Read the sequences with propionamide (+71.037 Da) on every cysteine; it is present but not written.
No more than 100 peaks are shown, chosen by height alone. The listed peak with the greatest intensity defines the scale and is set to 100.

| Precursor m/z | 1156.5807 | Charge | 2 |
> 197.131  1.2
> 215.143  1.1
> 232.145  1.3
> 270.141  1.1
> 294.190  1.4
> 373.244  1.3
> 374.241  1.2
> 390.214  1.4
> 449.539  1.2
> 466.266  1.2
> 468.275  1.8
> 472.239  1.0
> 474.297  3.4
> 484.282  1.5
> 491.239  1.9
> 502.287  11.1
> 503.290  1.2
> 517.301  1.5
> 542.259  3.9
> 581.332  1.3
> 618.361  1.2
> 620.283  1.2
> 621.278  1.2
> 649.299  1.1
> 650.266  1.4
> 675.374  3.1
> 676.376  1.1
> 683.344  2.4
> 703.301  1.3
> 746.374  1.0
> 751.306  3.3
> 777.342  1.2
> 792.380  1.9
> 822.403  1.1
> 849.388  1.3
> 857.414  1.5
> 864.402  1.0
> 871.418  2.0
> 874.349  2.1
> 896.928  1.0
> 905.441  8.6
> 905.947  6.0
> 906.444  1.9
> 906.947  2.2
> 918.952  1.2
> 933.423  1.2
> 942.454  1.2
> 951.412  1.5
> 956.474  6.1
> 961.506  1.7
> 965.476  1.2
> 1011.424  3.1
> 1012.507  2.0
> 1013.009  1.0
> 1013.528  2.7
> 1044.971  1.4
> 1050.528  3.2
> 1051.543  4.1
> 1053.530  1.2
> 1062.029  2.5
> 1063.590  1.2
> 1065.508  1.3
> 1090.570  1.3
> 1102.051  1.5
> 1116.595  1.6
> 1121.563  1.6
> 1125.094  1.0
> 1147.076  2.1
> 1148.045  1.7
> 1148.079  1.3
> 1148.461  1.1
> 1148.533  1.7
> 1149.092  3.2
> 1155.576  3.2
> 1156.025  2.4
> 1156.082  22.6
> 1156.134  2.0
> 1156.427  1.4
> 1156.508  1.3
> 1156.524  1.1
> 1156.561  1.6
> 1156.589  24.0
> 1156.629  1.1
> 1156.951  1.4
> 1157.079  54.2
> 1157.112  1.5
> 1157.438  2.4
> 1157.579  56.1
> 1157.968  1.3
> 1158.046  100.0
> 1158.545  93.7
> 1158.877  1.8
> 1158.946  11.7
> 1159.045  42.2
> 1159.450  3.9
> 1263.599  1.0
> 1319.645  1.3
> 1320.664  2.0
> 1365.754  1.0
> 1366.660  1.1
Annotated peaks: 270.14 b3-18; 474.30 a5; 484.28 b5-18; 502.29 b5; 503.29 b5 isotope; 517.30 y4; 581.33 b6-18; 618.36 y5; 675.37 y6; 676.38 y6 isotope; 746.37 b7; 857.41 y15^2; 896.93 y16-18^2; 956.47 y17^2; 961.51 y9; 1053.53 y19-18^2; 1090.57 y10; 1121.56 b10; 1148.05 precursor-17^2; 1156.59 precursor^2; 1320.66 y12
Rank 1: STVLTPM(ox)FVETQ(deam)ASQGTLQTR [good, 90%]
Modified residues: oxidation on M7 and deamidation on Q12 | Formula: C98H162N26O36S | Precursor error: +4.4 ppm | Backbone bonds with an ion: 11 of 20 | From protein: DNA-dependent protein kinase catalytic subunit (PRKDC, P78527) | Location: 2599-2619 | Observed mass: 2311.147 Da | Residues whose order the peaks leave open: S1-L4, F8-V9, A13-Q15, L18-R21

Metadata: The biological material was derived from Homo sapiens. Sample details: material: cerebral cortex; clinical group: chronic traumatic encephalopathy; extract: sarkosyl-insoluble fraction. Enzyme used for proteolysis: trypsin. Source instrument: timsTOF Pro.